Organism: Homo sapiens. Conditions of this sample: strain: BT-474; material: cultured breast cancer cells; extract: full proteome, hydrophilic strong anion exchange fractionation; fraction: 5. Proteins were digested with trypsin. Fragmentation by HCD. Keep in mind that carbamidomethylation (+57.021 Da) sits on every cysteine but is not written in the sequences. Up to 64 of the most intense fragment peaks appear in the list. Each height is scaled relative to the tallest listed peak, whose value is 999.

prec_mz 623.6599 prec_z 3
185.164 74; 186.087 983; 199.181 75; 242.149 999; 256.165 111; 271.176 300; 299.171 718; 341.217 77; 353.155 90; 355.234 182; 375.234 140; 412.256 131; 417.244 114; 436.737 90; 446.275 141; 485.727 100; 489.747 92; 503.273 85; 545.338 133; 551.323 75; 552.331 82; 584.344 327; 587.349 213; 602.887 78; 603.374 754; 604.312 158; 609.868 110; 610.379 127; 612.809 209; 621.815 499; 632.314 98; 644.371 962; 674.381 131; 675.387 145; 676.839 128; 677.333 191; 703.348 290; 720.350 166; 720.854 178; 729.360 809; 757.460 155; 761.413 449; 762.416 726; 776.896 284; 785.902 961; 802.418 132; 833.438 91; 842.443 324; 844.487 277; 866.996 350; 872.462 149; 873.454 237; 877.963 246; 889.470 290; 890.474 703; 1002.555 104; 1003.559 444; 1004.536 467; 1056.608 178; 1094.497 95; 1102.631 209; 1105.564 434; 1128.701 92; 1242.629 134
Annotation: 417.244 -> y3 +LER | 587.349 -> y5 +GL | 644.371 -> y6 +G | 757.460 -> y7 +I | 844.487 -> y8 +S | 1105.564 -> y10 +TC | 1242.629 -> y11 +H | 621.815 -> y11++ | 729.360 -> y13++ +SQ | 785.902 -> y14++ +L | 842.443 -> y15++ +L | 877.963 -> y16++ +A | 186.087 -> b2 +[+43.0058]-AA | 299.171 -> b3 +L | 412.256 -> b4 +L | 612.809 -> y11-H2O++ | 676.839 -> y12-H2O++ | 677.333 -> y12-NH3++ | 720.350 -> y13-H2O++ | 720.854 -> y13-NH3++ | 776.896 -> y14-H2O++ | 833.438 -> y15-H2O++ | 1094.497 -> b10-H2O | 271.176 -> a3 | 341.217 -> internal-IGGL | 353.155 -> internal-SQH
Putative peptide: [+43.0058]-AALLSQHTCSIGGLLER
Match confidence: 99%
Next best: nothing close
Molecular formula: C78H133N25O26S
Calculated mass: 1867.9574 Da
Precursor mass error: +0.2 ppm
Matched intensity: 49%
Bond coverage: 11 of 16
Source protein: N-lysine methyltransferase SETD6 (SETD6, Q8TBK2)
Position in protein: 95-111
Protein's organism: Homo sapiens
Observed mass: 1867.958 Da
Residues the ladder does not order: S5-Q6, T8-C9, G13-L14, L15-R17